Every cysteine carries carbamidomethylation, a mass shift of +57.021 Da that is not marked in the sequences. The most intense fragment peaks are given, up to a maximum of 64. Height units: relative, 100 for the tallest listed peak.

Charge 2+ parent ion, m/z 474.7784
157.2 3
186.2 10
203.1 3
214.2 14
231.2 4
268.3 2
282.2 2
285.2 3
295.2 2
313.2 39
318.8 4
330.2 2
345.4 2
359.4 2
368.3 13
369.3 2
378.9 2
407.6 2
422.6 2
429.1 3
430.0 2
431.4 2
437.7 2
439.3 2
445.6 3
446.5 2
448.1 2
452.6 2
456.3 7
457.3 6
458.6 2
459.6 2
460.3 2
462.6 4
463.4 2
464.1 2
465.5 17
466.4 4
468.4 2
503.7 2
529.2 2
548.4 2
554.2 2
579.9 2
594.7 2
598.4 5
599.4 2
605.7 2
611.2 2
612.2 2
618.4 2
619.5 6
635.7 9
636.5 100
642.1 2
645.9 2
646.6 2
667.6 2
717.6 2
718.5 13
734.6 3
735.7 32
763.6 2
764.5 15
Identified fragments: 636.5 (y6) | 313.2 (b3) | 735.7 (y7) | 465.5 (precursor-H2O²⁺) | 764.5 (b8) | 214.2 (b2) | 718.5 (y7-NH3) | 368.3 (y7²⁺) | 186.2 (a2) | 619.5 (y6-NH3) | 318.8 (y6²⁺) | 285.2 (a3) | 618.4 (y6-H2O)
Ranking:
1) NVVPTGVPR[Label:13C(6)15N(4)]	90%
PTMs: a heavy SILAC label on R9; Chemical formula: C35[13C]6H71N9[15N]4O12; Theoretical neutral mass: 947.5428 Da; Cleavages seen: 3 of 8; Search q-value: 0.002; Order taken from the database: N1-V2, P4-P8

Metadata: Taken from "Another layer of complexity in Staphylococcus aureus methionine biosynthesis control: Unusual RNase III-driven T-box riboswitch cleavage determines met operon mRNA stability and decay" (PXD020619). Source species: Staphylococcus aureus subsp. aureus str. Newman. Cleavage enzyme: trypsin. Ions fragmented via CID. The fragment scans are low resolution (about ±0.5 m/z).